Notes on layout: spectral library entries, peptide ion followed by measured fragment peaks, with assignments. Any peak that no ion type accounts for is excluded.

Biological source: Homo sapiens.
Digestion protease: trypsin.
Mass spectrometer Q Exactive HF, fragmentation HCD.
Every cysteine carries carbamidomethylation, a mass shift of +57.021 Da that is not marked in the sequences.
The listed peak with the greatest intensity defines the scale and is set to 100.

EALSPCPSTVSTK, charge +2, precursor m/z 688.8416
[102.055, 20] <a1>
[129.102, 45] <y1-H2O>
[130.086, 10] <y1-NH3>
[133.042, 9] <immonium C(cam)>
[147.113, 20] <y1>
[173.092, 18] <a2>
[201.086, 62] <b2>
[286.140, 13] <internal PST>
[296.160, 13] <b3-H2O>
[314.171, 14] <b3>
[383.191, 15] <b4-H2O>
[488.742, 24] <y9 2+>
[679.839, 11] <precursor-H2O 2+>
[719.392, 42] <y7>
[879.416, 14] <y8>
[976.476, 100] <y9>
[1063.499, 27] <y10>
Conf.: 99%

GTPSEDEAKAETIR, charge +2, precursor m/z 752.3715
[159.076, 10] <b2>
[175.119, 18] <y1>
[238.118, 6] <b3-H2O>
[389.249, 7] <y3>
[429.162, 11] <internal PSED>
[518.296, 9] <y4>
[589.335, 15] <y5>
[624.812, 9] <y11 2+>
[664.328, 8] <y12-H2O 2+>
[673.332, 100] <y12 2+>
[717.431, 9] <y6>
[743.367, 17] <precursor-H2O 2+>
[788.465, 14] <y7>
[917.507, 11] <y8>
[1032.537, 15] <y9>
[1248.609, 14] <y11>
[1345.670, 15] <y12>
Conf.: 99%